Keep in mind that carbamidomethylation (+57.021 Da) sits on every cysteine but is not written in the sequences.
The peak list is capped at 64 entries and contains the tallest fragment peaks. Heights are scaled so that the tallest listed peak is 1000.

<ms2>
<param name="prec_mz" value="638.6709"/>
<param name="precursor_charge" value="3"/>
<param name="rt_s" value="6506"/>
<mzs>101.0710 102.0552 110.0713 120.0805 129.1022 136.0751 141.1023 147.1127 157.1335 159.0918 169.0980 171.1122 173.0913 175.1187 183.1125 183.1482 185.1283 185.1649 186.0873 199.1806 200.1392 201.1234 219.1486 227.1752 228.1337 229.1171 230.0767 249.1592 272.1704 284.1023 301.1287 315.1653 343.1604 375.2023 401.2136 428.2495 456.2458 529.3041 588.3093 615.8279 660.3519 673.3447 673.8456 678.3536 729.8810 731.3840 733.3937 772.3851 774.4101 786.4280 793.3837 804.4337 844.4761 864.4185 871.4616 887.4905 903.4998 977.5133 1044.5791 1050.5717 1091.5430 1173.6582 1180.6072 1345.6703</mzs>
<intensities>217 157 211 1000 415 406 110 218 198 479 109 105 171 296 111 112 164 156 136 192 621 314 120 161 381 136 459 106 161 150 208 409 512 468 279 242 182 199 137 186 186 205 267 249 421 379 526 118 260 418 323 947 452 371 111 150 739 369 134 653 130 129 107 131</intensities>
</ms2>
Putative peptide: GGDILLDGESILAMKPER, probability 99%
Formula: C82H140N22O28S
Calculated mass: 1912.9928 Da
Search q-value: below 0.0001
Peak assignments:
* 175.12 = y1 +R
* 401.21 = y3 +PE
* 529.30 = y4 +K
* 660.35 = y5 +M
* 731.38 = y6 +A
* 844.48 = y7 +L
* 1044.58 = y9 +SI
* 615.83 = y11^2 +GE
* 1345.67 = y12 +D
* 673.34 = y12^2
* 729.88 = y13^2 +L
* 786.43 = y14^2 +L
* 230.08 = b3 +GGD
* 343.16 = b4 +I
* 456.25 = b5 +L
* 315.17 = a4
* 428.25 = a5
* 102.06 = imm. E
* 673.85 = y12^2 13C
Probably co-isolated: NLFVAGFLGSPR, charge 2, m/z 639.35; its peaks: b2 228.13, y2 272.17, b3 375.20, y7 733.39, y8 804.43, y9 903.50, y10 1050.57

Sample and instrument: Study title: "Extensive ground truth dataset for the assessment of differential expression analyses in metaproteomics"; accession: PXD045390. Proteins were cut into peptides with trypsin. Instrument and fragmentation method: Orbitrap Exploris 480, HCD.